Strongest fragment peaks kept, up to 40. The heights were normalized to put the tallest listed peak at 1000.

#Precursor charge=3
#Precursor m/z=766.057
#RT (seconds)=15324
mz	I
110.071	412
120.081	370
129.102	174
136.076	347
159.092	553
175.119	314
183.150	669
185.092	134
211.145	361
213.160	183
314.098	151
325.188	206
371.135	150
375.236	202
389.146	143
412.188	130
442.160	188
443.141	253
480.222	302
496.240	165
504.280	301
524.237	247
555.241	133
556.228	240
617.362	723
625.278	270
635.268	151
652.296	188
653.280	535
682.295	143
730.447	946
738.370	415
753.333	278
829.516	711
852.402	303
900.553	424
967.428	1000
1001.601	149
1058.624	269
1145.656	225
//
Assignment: DSWVHGAVDPSSGTAVLLELSR, 99%
Modified residues: none; Molecular formula: C100H158N28O34; Calculated mass: 2295.1495 Da; Intensity explained: 60%; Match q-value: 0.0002; Stretches of unproven order: D1-W3, V4-H5, P10-S11, L20-S21
Peak annotations: 110.071 [immonium H], 159.092 [immonium W], 175.119 [y1+], 185.092 [internal-PS], 213.160 [internal-VL], 371.135 [b3-H2O+], 375.236 [y3+], 389.146 [b3+], 504.280 [y4+], 617.362 [y5+], 625.278 [b5+], 682.295 [b6+], 730.447 [y6+], 753.333 [b7+], 829.516 [y7+], 852.402 [b8+], 900.553 [y8+], 967.428 [b9+], 1001.601 [y9+], 1058.624 [y10+], 1145.656 [y11+]

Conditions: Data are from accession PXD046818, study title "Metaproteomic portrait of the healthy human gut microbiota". Sample details: organism: human gut metagenome; material: feces; clinical group: healthy. The digest was prepared with trypsin. Note that the data were acquired on orbitrap with HCD fragmentation.